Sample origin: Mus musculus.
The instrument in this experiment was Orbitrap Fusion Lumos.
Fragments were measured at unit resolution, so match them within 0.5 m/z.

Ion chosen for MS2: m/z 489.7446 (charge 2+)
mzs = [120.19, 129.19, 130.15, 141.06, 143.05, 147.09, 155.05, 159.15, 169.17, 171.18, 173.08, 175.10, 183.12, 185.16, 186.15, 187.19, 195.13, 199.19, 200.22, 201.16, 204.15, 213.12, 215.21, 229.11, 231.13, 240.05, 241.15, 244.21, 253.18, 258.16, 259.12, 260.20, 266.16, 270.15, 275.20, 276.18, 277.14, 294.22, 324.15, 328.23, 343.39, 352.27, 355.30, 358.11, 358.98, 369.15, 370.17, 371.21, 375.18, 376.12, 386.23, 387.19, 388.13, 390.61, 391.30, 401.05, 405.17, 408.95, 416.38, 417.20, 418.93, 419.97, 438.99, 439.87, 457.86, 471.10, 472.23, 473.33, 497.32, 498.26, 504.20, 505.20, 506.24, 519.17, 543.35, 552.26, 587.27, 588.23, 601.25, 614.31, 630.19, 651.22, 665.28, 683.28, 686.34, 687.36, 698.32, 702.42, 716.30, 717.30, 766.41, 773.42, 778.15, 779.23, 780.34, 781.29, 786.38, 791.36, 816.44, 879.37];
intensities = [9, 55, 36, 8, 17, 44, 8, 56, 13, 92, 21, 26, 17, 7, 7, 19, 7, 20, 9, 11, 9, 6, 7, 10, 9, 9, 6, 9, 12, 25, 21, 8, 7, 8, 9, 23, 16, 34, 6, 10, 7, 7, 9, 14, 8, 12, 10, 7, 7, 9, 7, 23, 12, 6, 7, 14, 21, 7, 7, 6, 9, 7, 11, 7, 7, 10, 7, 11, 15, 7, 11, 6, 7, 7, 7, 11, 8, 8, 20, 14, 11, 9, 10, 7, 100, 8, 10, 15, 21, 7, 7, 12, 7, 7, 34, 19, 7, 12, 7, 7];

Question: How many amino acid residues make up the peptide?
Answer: 8 residues.

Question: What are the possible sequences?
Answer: VVEM(+15.99)VEEK
ID confidence: secure, 99%

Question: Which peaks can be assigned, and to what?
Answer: a2 at 171.18, y1-H2O at 129.19, y1 at 147.09, y6 at 780.34, y2-H2O at 258.16, y2 at 276.18, y3-H2O at 387.19, y3 at 405.17, b2 at 199.19, y6 iso1 at 781.29, y4 at 504.20, b3 at 328.23, y5 at 651.22, y7 at 879.37

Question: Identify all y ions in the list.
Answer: y1, y2, y3, y4, y5, y6 and y7.

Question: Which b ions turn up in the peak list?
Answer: b2 and b3.

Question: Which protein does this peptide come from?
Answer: La-related protein 1 (Larp1, Q6ZQ58), residues 441 to 448.